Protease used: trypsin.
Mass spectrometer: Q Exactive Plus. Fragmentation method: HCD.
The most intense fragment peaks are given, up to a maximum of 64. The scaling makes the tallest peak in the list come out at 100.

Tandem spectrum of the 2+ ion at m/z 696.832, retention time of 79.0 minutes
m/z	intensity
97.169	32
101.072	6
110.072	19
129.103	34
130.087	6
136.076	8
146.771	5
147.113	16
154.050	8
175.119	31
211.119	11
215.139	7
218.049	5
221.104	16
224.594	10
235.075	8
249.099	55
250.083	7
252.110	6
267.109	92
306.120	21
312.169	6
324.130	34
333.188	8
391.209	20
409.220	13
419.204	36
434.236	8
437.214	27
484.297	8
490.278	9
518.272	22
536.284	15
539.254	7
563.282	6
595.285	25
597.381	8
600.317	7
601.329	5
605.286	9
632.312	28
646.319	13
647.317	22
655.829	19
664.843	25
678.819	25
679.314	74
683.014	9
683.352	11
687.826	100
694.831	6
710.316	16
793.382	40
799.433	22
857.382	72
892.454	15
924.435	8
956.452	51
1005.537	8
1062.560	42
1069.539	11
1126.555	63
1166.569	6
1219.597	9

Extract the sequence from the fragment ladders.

The neutral mass of the precursor (m/z 696.832, 2+) is 1391.649 Da.

y ions in order from the C-terminus, measured from water plus a proton (19.018):
y1 175.119: +156.101 = R
y3 333.188: +158.069 = possibly A + S, or G + T
y4 434.236: +101.048 = T
y5 563.282: +129.046 = E
y6 710.316: +147.034 = M(+15.99)
y7 857.382: +147.066 = F
y8 956.452: +99.070 = V
y9 1069.539: +113.087 = L/I
y10 1126.555: +57.016 = G
What is left from the last y ion to MH+: 266.10 = possibly E + H

From a start of one proton (1.007), the b ions read from the N-terminal end:
b2 267.109: +266.102 = possibly E + H
b3 324.130: +57.021 = G
b4 437.214: +113.084 = L/I
b5 536.284: +99.070 = V
b6 683.352: +147.068 = F

These steps get as far as [266.102 Da]GLVFM(ox)ET[158.069 Da]R, leaving the gaps open. Leu and Ile weigh the same, so both are written L.

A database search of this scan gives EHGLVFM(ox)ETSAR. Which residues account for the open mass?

266.102: EH, 266.102 by calculation
158.069: SA, 158.069 by calculation
The peptide's calculated mass is 1391.650 Da.

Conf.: 0.99
Ions assigned: 175.119 (y(1)), 333.188 (y(3)), 434.236 (y(4)), 563.282 (y(5)), 710.316 (y(6)), 857.382 (y(7)), 956.452 (y(8)), 1069.539 (y(9)), 1126.555 (y(10)), 632.312 (y(11)^2+), 267.109 (b(2)), 324.130 (b(3)), 437.214 (b(4)), 536.284 (b(5)), 683.352 (b(6)), 646.319 (y(6)-64), 793.382 (y(7)-64), 892.454 (y(8)-64), 1005.537 (y(9)-64), 1062.560 (y(10)-64), 249.099 (b(2)-18), 306.120 (b(3)-18), 419.204 (b(4)-18), 518.272 (b(5)-18), 409.220 (a(4)), 687.826 (precursor-18^2+), 110.072 (Imm-H)
Probably mixed in: ARLETIDQYER (2+), giving 595.285 (y(4)), 799.433 (b(7)), 1166.569 (y(9)), 1219.597 (b(10))